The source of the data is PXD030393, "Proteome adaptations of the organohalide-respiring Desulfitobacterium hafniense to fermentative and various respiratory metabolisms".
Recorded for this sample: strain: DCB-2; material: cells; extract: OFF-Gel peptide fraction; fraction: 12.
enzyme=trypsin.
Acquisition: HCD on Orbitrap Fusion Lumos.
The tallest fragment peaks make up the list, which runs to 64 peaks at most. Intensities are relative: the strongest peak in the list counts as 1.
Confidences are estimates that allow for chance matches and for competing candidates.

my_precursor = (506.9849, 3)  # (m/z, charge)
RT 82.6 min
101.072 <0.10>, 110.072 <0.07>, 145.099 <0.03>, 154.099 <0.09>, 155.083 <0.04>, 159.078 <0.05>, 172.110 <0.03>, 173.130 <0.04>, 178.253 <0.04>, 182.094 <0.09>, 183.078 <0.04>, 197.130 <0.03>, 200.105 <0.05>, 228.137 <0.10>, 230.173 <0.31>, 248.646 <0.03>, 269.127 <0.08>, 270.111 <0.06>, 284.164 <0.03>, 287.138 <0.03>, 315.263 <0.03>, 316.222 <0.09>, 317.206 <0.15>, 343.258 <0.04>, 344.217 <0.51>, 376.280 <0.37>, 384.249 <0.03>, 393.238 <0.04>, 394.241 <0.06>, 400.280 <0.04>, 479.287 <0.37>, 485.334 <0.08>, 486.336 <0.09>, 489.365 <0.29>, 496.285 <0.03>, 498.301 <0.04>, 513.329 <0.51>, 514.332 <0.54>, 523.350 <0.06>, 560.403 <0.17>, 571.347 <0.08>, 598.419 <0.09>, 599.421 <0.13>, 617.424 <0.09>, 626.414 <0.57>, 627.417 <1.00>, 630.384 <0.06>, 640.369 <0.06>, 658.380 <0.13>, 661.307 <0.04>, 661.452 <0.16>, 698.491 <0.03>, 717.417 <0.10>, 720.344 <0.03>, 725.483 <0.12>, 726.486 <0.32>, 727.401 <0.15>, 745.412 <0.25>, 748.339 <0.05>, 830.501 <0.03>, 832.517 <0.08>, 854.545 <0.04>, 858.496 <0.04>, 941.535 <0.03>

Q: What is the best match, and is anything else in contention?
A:
- (tmt)-LGNGSSITAIK(tmt) (99%)

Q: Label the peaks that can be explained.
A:
intact tag 230.173
a1 315.263
b1 343.258
y1 376.280
b2 400.280
y2 489.365
y3 560.403
b4 571.347
a5 630.384
b5-18 640.369
b5 658.380
y4 661.452
a6 717.417
b6-18 727.401
b6 745.412
a7 830.501
b7 858.496
b8-18 941.535

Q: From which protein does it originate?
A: Acetate kinase (ackA, B8FRT2), residues 209 to 219.